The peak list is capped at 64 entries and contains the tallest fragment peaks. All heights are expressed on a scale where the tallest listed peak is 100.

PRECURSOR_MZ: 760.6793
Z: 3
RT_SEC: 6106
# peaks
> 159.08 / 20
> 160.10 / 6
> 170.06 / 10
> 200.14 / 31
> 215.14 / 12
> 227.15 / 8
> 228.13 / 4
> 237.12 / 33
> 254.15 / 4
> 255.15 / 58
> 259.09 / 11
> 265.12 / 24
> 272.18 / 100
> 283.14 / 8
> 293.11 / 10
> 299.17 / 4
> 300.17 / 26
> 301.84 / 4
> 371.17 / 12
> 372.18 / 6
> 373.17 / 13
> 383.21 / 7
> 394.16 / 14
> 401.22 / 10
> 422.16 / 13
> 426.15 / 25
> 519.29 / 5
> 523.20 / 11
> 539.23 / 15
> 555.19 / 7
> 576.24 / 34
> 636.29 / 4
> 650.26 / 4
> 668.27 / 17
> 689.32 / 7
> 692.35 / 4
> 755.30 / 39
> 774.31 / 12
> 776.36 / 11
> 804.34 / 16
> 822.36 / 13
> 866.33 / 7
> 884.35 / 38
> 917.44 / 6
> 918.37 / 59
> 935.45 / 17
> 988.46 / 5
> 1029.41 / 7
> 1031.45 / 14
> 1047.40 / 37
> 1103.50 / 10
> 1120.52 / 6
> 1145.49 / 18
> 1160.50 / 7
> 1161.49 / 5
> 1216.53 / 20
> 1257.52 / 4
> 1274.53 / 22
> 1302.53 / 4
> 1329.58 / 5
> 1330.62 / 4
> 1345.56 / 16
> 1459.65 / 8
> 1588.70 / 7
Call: WLTYEELANLYSELC(gsh)K
How sure: fairly high, 90%
Could also be: n/a
PTMs: glutathionylation on C15
Monoisotopic mass: 2279.0126 Da
Explained intensity: 43%
Backbone bonds with an ion: 10 of 15
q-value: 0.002
Protein match: Enolase (SMACR_00379, A0A8S8ZQ61)
Protein positions: 274-289
Observed mass: 2279.016 Da
Residues the ladder does not order: W1-L2, Y4-E6, S12-E13, C15-K16
Fragment assignments: 272.18 a2, 299.17 internal LAN, 300.17 b2, 372.18 internal EEL, 383.21 b3-18, 394.16 internal TYE, 401.22 b3, 422.16 internal YEE, 523.20 internal TYEE, 555.19 y2, 650.26 y3-18, 668.27 y3, 804.34 b6-18, 822.36 b6, 866.33 y5-18, 884.35 y5, 917.44 b7-18, 935.45 b7, 988.46 b8-18, 1029.41 y6-18, 1047.40 y6, 1103.50 b9-17, 1120.52 b9, 1160.50 y7, 1257.52 y8-17, 1274.53 y8, 1345.56 y9

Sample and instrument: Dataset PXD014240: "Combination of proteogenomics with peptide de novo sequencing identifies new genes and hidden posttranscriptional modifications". Origin (species): Sordaria macrospora. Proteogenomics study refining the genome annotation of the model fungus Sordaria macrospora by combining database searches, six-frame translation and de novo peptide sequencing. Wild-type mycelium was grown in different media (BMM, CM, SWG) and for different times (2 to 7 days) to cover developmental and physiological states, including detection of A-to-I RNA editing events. Recorded for this sample: strain: R19027 (wild type); genotype: wild type; genome: PRJNA391581; material: mycelium; time: 7 days; medium: BMM liquid medium; method: trypsin digestion, pH 8. Digestion: trypsin.